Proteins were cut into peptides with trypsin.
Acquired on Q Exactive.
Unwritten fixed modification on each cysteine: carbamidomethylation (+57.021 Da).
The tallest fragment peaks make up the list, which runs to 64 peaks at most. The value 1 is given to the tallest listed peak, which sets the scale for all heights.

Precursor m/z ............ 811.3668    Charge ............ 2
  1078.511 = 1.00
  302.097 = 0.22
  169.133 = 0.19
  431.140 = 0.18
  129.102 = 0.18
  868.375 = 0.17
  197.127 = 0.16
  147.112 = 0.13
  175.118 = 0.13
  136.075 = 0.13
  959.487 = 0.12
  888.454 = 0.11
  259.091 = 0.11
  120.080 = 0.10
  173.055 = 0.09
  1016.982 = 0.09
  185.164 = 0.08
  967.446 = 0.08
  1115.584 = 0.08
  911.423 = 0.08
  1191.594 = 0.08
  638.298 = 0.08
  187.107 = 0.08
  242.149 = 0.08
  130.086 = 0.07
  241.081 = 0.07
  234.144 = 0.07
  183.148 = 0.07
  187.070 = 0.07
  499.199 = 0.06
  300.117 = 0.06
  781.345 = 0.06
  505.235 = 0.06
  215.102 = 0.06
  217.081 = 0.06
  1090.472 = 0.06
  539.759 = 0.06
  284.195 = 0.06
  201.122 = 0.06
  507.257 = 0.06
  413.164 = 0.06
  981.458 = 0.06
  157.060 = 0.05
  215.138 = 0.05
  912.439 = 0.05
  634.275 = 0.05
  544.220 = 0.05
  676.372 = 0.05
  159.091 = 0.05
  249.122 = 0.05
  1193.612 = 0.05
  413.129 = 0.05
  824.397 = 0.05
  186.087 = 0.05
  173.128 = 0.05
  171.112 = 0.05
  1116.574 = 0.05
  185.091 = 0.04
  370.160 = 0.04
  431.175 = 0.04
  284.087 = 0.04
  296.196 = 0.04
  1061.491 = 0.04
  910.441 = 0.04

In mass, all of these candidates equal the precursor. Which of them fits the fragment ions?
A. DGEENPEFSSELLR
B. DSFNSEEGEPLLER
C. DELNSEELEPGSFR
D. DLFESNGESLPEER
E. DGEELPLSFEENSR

E (DGEELPLSFEENSR). Matched fragment ions of the b and y series: 5 for A, 1 for B, 1 for C, 2 for D and 13 for E.

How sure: 0.99
Peak labels: immonium F = 120.080; b2 = 173.055; int. LS-CO = 173.128; y1 = 175.118; int. GE = 187.070; int. LS = 201.122; int. EE-H2O = 241.081; int. EE = 259.091; b3-H2O = 284.087; b3 = 302.097; b4-H2O = 413.129; b4 = 431.140; y4 = 505.235; y9^2 = 539.759; b5 = 544.220; y5 = 634.275; y6 = 781.345; y7 = 868.375; y8 = 981.458; y9-NH3 = 1061.491; y9 = 1078.511; y10 = 1191.594
Further peaks fit a co-eluting peptide: SDPVVSYRETVSAESSVMCLSK (3+, m/z 811.05): y1 = 147.112; y2 = 234.144; b3 = 300.117; y4 = 507.257; y5 = 638.298; y7 = 824.397; y8 = 911.423